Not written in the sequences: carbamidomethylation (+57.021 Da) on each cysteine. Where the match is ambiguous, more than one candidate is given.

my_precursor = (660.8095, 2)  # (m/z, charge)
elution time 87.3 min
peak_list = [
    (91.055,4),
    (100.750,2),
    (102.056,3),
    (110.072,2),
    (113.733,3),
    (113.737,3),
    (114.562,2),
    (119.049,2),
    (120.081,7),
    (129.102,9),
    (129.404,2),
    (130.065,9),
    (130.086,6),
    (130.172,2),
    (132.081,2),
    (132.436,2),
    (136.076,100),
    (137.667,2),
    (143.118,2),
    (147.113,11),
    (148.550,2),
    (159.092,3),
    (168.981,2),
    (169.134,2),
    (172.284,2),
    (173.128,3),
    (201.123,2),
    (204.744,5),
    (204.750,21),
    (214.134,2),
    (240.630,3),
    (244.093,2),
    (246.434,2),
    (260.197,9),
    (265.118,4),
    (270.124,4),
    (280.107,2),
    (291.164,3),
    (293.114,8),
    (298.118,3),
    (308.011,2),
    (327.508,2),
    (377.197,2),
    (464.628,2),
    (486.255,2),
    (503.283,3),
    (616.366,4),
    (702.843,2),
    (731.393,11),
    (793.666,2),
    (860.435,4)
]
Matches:
1. [Gln->pyro-Glu]-QWYEDLNEIK 0.99
Mods: cyclisation to pyroglutamate on the N-terminus
Theoretical neutral mass: 1319.6034 Da
Precursor error: +0.8 ppm
Intensity explained: 64%
Bond coverage: 7 of 9
Precursor neutral mass: 1319.604 Da
Order not shown by the fragments: Q1-W2, N7-E8
Marked peaks:
| m/z | ion |
|---|---|
| 147.11 | y1 |
| 260.20 | y2 |
| 503.28 | y4 |
| 616.37 | y5 |
| 731.39 | y6 |
| 860.44 | y7 |
| 298.12 | b2 |
| 129.10 | y1-H2O |
| 130.09 | y1-NH3 |
| 486.26 | y4-NH3 |
| 280.11 | b2-H2O |
| 270.12 | a2 |
| 244.09 | int NE |
| 265.12 | int YE-CO |
| 293.11 | int YE |
| 102.06 | imm(E) |
| 136.08 | imm(Y) |
| 159.09 | imm(W) |

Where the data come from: Protease for the digest: trypsin. Instrument for these spectra: Q Exactive.